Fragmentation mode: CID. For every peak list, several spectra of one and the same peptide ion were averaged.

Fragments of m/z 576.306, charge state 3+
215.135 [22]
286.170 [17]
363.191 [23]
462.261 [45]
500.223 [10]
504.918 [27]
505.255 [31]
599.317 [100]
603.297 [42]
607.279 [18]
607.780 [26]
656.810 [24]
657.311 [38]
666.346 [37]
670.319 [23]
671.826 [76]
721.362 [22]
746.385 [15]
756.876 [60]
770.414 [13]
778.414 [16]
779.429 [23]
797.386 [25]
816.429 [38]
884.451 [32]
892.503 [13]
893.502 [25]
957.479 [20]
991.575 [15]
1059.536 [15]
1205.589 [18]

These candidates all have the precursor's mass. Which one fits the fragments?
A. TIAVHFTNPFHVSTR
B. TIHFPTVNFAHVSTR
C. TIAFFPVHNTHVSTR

Option A.

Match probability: 99%
Assigned peaks: y3 = 363.191, y4 = 462.261, y5 = 599.317, y6 = 746.385, y8 = 957.479, y10 = 1205.589, y10²⁺ = 603.297, y11²⁺ = 671.826, y12²⁺ = 721.362, y13²⁺ = 756.876, y13³⁺ = 504.918, b2 = 215.135, b3 = 286.170, b7 = 770.414, b8 = 884.451, internal-HFTN = 500.223, y13³⁺ iso1 = 505.255